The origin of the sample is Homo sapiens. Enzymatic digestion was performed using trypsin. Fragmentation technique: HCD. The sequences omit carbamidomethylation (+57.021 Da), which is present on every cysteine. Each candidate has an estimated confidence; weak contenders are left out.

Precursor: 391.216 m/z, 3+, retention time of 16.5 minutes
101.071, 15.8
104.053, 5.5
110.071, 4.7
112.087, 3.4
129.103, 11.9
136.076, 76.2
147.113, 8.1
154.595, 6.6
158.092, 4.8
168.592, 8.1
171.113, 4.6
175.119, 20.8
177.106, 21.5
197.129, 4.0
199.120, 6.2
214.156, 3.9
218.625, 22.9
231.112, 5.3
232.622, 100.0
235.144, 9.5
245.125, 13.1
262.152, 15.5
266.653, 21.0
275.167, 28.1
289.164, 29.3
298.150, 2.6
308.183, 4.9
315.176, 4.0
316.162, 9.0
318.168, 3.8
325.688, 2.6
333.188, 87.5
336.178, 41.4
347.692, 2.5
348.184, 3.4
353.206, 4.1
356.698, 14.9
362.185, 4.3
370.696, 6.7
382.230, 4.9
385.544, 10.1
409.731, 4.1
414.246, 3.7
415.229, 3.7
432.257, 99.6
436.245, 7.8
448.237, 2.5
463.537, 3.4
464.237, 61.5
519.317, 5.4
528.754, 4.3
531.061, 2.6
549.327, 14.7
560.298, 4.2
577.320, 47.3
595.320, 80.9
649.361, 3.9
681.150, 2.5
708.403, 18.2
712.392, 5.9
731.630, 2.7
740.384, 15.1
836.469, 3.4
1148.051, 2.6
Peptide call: (+42.01)-RHQLYVASR
Confidence: 99%
Mods: acetylation on the N-terminus
Share of listed intensity explained: 80%
Bond coverage: 8 of 8
Source protein: Semaphorin-3B (SEMA3B, Q13214)
Residues: 497-505
Species: Homo sapiens
Interpreted peaks: {"175.119": "y(1)", "262.152": "y(2)", "333.188": "y(3)", "432.257": "y(4)", "595.320": "y(5)", "708.403": "y(6)", "836.469": "y(7)", "199.120": "b(1)", "336.178": "b(2)", "168.592": "b(2)++", "464.237": "b(3)", "232.622": "b(3)++", "577.320": "b(4)", "289.164": "b(4)++", "740.384": "b(5)", "370.696": "b(5)++", "158.092": "y(1)-NH3", "245.125": "y(2)-NH3", "315.176": "y(3)-H2O", "316.162": "y(3)-NH3", "414.246": "y(4)-H2O", "415.229": "y(4)-NH3", "409.731": "y(7)-H2O++", "318.168": "b(2)-H2O", "560.298": "b(4)-NH3", "362.185": "b(5)-NH3++", "308.183": "a(2)", "436.245": "a(3)", "549.327": "a(4)", "712.392": "a(5)", "385.544": "parent-NH3+++", "171.113": "internal VA", "101.071": "imm(Q)", "110.071": "imm(H)", "112.087": "imm(R-NH3)", "136.076": "imm(Y)"}